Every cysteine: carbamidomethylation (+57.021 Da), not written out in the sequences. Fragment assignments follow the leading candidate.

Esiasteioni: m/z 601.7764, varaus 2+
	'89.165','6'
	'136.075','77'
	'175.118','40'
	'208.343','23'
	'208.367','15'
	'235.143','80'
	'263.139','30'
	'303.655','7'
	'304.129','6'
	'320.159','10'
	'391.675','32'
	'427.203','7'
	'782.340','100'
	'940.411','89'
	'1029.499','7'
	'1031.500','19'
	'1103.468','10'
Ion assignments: imm Y at 136.08, y1 at 175.12, a2 at 235.14, b2 at 263.14, b3 at 320.16, y6^2 at 391.68, y3 at 427.20, y6 at 782.34, y8 at 940.41, y9 at 1103.47
Possible peptides:
* VYGTPEEHDR (0.99)
Chemical formula: C51H75N15O19
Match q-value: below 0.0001
From protein: Transketolase (RAM_03330, A0A9R0NR95)
Neutral mass: 1201.538 Da
Order taken from the database: P5-E7, H8-D9

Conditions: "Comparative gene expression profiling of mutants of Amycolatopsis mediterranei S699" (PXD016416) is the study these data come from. Species of origin: Amycolatopsis mediterranei S699. Protease used: trypsin. MS used: Q Exactive.